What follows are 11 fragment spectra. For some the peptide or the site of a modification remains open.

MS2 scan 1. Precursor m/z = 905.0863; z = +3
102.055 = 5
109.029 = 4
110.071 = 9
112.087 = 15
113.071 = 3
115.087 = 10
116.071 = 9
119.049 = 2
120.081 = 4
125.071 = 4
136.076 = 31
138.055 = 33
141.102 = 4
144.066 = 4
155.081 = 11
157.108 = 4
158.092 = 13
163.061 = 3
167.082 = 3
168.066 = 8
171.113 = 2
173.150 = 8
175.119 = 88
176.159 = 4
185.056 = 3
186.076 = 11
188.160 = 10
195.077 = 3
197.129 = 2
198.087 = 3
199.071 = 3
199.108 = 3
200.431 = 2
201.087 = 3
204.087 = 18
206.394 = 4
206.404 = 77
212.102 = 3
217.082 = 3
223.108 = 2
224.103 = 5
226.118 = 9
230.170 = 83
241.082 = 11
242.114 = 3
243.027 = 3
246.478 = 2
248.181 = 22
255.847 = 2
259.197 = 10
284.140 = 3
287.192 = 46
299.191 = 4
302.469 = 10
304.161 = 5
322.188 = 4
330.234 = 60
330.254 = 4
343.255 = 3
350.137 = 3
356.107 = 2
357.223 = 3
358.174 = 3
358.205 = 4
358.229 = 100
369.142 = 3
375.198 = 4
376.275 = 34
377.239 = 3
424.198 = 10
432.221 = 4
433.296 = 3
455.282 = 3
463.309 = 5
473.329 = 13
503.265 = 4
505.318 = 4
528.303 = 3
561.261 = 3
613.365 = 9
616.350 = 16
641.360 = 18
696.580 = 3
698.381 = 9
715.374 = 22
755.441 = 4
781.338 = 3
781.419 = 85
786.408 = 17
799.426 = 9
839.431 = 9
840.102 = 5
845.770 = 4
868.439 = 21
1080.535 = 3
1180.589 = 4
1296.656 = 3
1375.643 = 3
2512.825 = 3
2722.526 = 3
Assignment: [TMT6plex]-GAPWGT[Phospho]PGAS[Phospho]QEELRAPGSVAER with an M+1 precursor
ID confidence: high
Alternative assignments: none close
Mods: a TMT 6/10/11-plex tag on the N-terminus, phosphorylation on T6 and phosphorylation on S10
Elemental formula: C107[13C]4H177N32[15N]O42P2
Calculated monoisotopic mass: 2711.2309 Da
Neutral mass: 2712.237 Da (M+1 peak)
Residues whose order the peaks leave open: T6-E13, L14-R15, P17-V20
Peak annotations: 358.23 is b2, 175.12 is y1, 781.42 is b6-H3PO4, 230.17 is whole tag, 330.23 is a2, 287.19 is b1, 715.37 is y7, 868.44 is y17-H3PO4²⁺, 641.36 is b4, 786.41 is y8, 112.09 is imm R-NH3, 158.09 is y1-NH3, 155.08 is internal PG, 259.20 is a1, 613.37 is a4, 698.38 is b5, 226.12 is internal PGA, 102.06 is imm E, 304.16 is y2, 224.10 is internal PGS-H2O, 157.11 is y1-H2O, 375.20 is y3, 455.28 is b3, 528.30 is y10²⁺, 284.14 is internal PW, 358.17 is y3-NH3, 201.09 is internal AE, 1296.66 is y12-NH3, 242.11 is internal PGS, 171.11 is internal VA

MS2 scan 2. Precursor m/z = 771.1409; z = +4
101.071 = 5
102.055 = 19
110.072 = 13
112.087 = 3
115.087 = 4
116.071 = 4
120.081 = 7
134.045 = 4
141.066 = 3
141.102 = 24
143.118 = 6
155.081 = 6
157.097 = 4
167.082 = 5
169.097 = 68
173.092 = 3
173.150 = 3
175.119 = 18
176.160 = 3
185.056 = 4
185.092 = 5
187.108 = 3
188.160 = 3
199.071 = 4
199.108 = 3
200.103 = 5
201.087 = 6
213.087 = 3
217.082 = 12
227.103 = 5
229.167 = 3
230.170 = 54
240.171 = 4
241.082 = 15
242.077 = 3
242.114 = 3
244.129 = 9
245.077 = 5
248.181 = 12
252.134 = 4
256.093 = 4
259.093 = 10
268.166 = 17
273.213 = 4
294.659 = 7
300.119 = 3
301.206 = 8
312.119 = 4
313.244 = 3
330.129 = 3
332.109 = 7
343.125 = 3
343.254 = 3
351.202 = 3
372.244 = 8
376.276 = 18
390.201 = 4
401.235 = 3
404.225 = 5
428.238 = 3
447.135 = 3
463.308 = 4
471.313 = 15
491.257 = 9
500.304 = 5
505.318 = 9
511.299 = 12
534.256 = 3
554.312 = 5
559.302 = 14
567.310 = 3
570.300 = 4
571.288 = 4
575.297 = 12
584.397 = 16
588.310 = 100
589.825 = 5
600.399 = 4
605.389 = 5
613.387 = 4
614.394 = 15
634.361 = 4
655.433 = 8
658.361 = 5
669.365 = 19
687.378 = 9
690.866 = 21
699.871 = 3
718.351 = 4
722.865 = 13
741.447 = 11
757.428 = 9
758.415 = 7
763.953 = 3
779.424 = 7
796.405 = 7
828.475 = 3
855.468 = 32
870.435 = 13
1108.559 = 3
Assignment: no reliable match
Neutral mass: 3080.534 Da

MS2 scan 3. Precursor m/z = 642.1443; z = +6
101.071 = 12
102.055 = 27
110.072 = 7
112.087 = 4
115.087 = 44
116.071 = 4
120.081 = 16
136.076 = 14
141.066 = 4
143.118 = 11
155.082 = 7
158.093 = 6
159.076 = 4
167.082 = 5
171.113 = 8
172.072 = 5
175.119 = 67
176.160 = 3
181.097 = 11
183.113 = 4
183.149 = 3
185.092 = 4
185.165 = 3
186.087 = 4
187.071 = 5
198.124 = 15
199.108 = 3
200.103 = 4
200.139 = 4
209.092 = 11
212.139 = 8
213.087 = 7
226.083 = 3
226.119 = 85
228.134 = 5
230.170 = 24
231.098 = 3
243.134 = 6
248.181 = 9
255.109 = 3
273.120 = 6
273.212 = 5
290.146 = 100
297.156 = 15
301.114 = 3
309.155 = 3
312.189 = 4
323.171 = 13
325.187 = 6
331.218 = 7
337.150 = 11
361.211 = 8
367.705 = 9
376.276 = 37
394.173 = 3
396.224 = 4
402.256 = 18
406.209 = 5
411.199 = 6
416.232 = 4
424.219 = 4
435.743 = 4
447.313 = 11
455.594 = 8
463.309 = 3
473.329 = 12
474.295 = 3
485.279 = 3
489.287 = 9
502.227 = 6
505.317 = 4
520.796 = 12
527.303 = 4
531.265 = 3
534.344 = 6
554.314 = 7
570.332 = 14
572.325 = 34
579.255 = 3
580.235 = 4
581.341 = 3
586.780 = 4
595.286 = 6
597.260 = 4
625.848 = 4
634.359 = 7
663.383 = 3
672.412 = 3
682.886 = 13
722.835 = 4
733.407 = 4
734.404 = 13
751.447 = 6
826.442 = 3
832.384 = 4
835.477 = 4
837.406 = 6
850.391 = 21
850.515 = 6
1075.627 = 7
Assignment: unknown
Neutral mass: 3846.822 Da

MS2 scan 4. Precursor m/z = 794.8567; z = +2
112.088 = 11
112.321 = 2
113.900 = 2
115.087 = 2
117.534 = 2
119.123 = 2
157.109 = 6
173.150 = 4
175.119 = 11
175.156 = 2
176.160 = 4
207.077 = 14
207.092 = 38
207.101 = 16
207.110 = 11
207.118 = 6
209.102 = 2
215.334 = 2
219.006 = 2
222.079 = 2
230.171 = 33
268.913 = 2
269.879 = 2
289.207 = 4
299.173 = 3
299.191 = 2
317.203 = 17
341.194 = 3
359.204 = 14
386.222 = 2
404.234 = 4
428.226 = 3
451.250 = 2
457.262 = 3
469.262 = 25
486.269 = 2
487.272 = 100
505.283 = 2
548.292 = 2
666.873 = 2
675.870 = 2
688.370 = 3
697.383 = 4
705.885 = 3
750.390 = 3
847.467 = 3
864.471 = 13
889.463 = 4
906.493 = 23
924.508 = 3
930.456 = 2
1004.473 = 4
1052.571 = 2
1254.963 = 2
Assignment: [TMT6plex]-SST[Phospho]PPRQSPS[Phospho]R
ID confidence: medium
Alternative assignments: [TMT6plex]-SST[Phospho]PPRQS[Phospho]PSR - very low
Too few site-determining ions to place the modification firmly.
Neutral mass: 1587.699 Da
Peak annotations (first sequence): 487.27 is b3-H3PO4, 230.17 is whole tag, 906.49 is y8-H3PO4, 317.20 is b1, 175.12 is y1, 112.09 is imm R-NH3, 157.11 is y1-H2O, 404.23 is b2, 289.21 is a1, 1004.47 is y8, 428.23 is y4-H3PO4, 341.19 is y3-H3PO4, 1052.57 is b8-H3PO4, 386.22 is b2-H2O

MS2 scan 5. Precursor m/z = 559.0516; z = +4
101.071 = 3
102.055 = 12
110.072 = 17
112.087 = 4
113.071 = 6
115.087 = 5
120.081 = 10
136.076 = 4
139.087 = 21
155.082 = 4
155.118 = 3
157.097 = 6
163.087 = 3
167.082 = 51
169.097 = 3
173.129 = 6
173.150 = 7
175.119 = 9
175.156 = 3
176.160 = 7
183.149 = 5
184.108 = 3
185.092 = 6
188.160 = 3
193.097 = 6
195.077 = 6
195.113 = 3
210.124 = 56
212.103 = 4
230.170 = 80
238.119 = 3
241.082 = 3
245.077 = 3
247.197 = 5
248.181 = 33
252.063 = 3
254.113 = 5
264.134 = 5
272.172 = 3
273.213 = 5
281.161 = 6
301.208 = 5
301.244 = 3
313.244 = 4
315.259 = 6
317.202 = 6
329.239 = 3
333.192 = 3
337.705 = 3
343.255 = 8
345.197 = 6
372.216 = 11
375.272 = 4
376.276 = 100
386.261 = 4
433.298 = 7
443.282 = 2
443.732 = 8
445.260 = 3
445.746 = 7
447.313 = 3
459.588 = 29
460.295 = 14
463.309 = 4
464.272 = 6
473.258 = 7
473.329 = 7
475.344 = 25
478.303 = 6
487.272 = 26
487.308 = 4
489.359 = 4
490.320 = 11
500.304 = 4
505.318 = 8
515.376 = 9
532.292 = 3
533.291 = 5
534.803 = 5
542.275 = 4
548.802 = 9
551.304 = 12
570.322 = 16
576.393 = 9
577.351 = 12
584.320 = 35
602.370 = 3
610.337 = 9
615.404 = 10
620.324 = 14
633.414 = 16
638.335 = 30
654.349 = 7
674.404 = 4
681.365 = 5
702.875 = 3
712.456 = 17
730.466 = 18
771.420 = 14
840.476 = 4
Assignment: unknown
Neutral mass: 2232.177 Da

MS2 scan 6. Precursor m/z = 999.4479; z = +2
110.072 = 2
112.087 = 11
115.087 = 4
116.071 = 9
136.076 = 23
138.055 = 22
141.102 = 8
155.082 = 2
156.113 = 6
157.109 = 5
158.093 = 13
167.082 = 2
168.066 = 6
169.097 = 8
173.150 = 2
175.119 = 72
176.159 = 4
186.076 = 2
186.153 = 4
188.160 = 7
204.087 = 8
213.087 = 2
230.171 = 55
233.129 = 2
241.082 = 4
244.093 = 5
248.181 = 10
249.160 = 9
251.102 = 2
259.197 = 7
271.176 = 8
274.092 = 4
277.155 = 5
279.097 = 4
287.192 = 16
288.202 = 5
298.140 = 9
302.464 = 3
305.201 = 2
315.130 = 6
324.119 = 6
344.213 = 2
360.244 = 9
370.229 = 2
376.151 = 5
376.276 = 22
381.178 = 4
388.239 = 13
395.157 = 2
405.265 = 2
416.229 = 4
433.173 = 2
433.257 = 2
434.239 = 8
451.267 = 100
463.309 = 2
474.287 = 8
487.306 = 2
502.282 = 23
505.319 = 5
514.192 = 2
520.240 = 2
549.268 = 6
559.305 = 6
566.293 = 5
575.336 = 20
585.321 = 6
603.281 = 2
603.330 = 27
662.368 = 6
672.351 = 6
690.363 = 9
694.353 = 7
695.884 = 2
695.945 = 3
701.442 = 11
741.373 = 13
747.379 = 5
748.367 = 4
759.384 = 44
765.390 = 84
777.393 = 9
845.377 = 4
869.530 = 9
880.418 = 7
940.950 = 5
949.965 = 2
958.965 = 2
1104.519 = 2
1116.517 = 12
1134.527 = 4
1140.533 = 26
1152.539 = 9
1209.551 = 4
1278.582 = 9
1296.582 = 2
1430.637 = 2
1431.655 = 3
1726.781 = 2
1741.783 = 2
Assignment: none found
Neutral mass: 1996.881 Da

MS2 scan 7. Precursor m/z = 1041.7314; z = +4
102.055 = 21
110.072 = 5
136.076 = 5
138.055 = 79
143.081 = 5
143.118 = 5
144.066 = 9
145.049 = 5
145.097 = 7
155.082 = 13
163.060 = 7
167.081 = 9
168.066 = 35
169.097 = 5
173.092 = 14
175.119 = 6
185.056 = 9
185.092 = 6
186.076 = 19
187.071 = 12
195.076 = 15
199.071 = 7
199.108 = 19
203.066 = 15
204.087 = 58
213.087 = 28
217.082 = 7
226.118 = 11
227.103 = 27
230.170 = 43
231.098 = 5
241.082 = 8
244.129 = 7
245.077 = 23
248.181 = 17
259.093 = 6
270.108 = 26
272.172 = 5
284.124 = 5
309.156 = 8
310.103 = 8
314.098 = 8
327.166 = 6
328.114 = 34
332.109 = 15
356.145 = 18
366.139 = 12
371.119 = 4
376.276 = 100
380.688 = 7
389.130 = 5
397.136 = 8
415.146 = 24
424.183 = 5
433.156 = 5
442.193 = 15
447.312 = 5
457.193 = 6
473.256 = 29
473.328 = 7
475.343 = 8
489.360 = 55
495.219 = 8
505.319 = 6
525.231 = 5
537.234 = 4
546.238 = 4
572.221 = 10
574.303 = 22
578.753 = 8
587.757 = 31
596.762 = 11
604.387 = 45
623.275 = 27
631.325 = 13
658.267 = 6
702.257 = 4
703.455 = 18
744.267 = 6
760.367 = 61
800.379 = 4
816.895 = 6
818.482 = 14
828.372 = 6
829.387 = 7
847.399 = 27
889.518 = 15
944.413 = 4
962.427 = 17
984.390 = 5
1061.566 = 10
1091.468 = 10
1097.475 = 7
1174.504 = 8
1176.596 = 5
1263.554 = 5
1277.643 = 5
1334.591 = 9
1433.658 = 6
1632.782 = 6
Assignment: [TMT6plex]-GGETGESDETAAVPGDPGATDTDGIPEETDGDADVDLK[TMT6plex] with an M+2 precursor
ID confidence: high
Alternative assignments: none close
Mods: a TMT 6/10/11-plex tag on the N-terminus and a TMT 6/10/11-plex tag on K38
Elemental formula: C165[13C]8H271N41[15N]2O75
Calculated monoisotopic mass: 4160.8923 Da
Neutral mass: 4162.896 Da (M+2 peak)
Residues whose order the peaks leave open: G1-E3, T10-A11, P14-I25, P26-E28, G31-D32
Peak annotations: 376.28 is y1, 760.37 is b6, 489.36 is y2, 604.39 is y3, 230.17 is whole tag, 473.26 is b3, 847.40 is b7, 270.11 is internal PGD, 574.30 is b4, 102.06 is imm E, 356.15 is internal PEE, 703.46 is y4, 962.43 is b8, 442.19 is internal PGATD, 889.52 is y6, 332.11 is internal ESD, 818.48 is y5, 631.33 is b5, 226.12 is internal PGA, 572.22 is internal PEETD, 1061.57 is y8, 1091.47 is b9, 1334.59 is b12, 1174.50 is b10-H2O, 495.22 is internal PGDPGA, 314.10 is internal ESD-H2O, 829.39 is b7-H2O, 244.13 is internal TAA, 1433.66 is b13, 457.19 is internal PEET, 1632.78 is y13, 816.90 is y13²⁺, 327.17 is internal PGAT, 424.18 is internal PGDPG, 433.16 is internal SDET, 389.13 is internal GESD, 1277.64 is y10, 1263.55 is b11, 1176.60 is y9, 944.41 is b8-H2O

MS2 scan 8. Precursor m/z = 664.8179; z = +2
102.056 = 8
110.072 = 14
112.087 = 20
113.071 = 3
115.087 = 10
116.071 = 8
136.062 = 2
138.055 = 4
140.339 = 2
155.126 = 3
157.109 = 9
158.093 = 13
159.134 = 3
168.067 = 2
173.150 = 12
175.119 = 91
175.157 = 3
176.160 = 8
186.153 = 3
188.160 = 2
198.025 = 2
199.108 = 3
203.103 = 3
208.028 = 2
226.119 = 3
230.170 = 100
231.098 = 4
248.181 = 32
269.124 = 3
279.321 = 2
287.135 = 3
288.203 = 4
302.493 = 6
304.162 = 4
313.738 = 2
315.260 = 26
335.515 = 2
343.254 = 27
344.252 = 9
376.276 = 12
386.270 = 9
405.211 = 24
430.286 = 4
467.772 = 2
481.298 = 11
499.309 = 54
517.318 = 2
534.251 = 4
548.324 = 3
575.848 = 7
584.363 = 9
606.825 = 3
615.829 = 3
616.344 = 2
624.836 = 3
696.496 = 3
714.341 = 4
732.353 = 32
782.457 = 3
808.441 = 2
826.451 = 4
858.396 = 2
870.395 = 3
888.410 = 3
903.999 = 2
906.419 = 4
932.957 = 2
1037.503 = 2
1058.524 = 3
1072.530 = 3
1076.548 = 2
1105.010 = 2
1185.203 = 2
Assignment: [TMT6plex]-ISS[Phospho]PTETER
ID confidence: high
Alternative assignments: none close
Mods: a TMT 6/10/11-plex tag on the N-terminus and phosphorylation on S3
Elemental formula: C49[13C]4H91N13[15N]O23P
Calculated monoisotopic mass: 1327.6224 Da
Neutral mass: 1327.621 Da
Residues whose order the peaks leave open: P4-T5
Peak annotations: 230.17 is whole tag, 175.12 is y1, 499.31 is b3-H3PO4, 732.35 is y6, 343.25 is b1, 315.26 is a1, 405.21 is y3, 112.09 is imm R-NH3, 158.09 is y1-NH3, 344.25 is b1 13C, 157.11 is y1-H2O, 102.06 is imm E, 534.25 is y4, 906.42 is b6-H2O, 304.16 is y2, 231.10 is internal TE, 714.34 is y6-H2O, 430.29 is b2, 826.45 is b6-H3PO4, 615.83 is p-H3PO4²⁺, 287.14 is y2-NH3, 203.10 is internal TE-CO, 199.11 is internal PT, 888.41 is y8-H3PO4

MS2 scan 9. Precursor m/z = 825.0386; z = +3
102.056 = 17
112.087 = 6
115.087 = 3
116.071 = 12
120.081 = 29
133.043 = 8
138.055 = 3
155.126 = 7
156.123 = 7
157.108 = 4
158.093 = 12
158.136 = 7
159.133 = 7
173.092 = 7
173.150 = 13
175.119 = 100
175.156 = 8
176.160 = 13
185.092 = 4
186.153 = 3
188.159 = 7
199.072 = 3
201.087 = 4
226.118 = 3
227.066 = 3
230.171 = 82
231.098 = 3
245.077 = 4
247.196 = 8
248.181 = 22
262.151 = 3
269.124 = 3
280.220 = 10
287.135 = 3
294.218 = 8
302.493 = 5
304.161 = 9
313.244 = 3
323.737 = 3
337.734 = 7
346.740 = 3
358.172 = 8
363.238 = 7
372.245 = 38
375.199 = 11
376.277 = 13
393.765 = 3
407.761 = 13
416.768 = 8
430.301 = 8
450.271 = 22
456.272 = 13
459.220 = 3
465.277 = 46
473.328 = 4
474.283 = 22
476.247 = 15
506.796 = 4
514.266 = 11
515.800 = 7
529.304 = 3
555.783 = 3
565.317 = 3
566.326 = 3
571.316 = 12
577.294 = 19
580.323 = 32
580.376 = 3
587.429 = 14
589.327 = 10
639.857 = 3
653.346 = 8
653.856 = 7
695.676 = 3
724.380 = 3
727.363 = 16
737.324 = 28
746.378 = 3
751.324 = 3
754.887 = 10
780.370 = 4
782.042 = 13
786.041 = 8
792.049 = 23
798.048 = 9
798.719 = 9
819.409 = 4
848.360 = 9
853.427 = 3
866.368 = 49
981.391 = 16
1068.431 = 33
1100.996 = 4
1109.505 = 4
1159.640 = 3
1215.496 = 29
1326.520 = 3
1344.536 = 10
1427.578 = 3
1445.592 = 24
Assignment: no confident match
Neutral mass: 2472.094 Da

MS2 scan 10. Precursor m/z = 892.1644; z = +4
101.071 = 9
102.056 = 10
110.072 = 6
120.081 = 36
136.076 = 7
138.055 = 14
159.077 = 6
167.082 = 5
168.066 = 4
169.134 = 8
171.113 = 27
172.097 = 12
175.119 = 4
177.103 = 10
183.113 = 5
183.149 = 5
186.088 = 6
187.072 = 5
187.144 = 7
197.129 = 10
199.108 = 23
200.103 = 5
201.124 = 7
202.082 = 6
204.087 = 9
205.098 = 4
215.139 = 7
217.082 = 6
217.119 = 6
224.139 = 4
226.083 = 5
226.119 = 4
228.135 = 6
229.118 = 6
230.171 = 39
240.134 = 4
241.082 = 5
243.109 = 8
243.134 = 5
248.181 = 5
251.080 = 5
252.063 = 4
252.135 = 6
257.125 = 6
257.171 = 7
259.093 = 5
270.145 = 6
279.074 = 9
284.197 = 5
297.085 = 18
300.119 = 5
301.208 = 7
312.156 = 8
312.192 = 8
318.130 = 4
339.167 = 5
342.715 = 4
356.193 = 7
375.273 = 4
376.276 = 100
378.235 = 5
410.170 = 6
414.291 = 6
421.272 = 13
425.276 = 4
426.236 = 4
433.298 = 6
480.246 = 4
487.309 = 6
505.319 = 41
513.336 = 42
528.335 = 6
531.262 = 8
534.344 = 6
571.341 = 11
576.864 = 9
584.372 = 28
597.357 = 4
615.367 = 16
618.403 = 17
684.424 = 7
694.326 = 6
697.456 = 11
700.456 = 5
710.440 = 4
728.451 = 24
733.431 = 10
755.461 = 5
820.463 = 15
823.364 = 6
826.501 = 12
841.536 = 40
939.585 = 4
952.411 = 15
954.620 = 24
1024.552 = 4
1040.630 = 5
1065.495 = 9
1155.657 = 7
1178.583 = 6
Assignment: not identified
Neutral mass: 3564.628 Da

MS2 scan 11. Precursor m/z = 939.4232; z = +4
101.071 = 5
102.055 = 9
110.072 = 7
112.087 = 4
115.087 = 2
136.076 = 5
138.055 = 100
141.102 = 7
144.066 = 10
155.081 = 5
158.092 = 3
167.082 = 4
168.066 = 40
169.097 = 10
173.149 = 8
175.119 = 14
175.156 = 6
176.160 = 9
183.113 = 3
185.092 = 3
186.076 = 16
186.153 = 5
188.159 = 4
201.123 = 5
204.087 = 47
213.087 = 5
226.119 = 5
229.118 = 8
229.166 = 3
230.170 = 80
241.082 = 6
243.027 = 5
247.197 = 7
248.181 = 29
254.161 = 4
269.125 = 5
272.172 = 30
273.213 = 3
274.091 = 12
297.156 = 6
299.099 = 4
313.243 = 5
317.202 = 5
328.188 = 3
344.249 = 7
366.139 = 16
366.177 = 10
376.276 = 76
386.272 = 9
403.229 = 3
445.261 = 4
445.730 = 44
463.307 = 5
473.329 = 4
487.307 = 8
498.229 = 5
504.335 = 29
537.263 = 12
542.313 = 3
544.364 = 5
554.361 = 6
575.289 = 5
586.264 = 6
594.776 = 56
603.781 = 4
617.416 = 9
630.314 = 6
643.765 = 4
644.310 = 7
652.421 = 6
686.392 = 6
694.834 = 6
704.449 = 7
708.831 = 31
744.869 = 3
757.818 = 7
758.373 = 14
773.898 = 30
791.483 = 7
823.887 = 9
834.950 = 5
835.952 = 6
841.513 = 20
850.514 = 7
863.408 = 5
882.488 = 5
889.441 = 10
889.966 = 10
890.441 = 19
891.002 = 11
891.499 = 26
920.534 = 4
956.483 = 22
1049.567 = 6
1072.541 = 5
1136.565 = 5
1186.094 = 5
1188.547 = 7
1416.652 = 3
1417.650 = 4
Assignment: [TMT6plex]-RNTSSDNS[Phospho]DVEVMPAQS[Phospho]PREDEESSIQK[TMT6plex] with an M+1 precursor
ID confidence: high
Alternative assignments: none close
Mods: a TMT 6/10/11-plex tag on the N-terminus, phosphorylation on S8, phosphorylation on S17 and a TMT 6/10/11-plex tag on K28
Elemental formula: C140[13C]8H245N41[15N]2O64P2S
Calculated monoisotopic mass: 3752.6644 Da
Neutral mass: 3753.664 Da (M+1 peak)
Residues whose order the peaks leave open: N2-D6, N7-D9, V10-E11, V12-S17, P18-D21
Peak annotations: 230.17 is whole tag, 376.28 is y1, 594.78 is b9-H3PO4²⁺, 445.73 is b6²⁺, 708.83 is b11-H3PO4²⁺, 773.90 is y11²⁺, 504.34 is y2, 956.48 is y15-H3PO4²⁺, 537.26 is b8-H3PO4²⁺, 102.06 is imm E, 386.27 is b1, 823.89 is b13-H3PO4²⁺, 617.42 is y3, 487.31 is y2-NH3, 791.48 is y5, 757.82 is b11²⁺, 1188.55 is b9-H3PO4, 704.45 is y4, 644.31 is b10-H3PO4²⁺, 1049.57 is y7, 297.16 is internal PAQ, 498.23 is internal PRED, 101.07 is imm Q, 112.09 is imm R-NH3, 643.77 is b9²⁺, 1417.65 is b11-H3PO4 13C, 920.53 is y6, 1416.65 is b11-H3PO4, 328.19 is internal VEV

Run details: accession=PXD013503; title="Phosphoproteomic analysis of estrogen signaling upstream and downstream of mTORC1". Source organism: Homo sapiens. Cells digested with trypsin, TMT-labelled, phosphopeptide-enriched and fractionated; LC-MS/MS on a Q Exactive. Measurements were performed with Q Exactive as the instrument.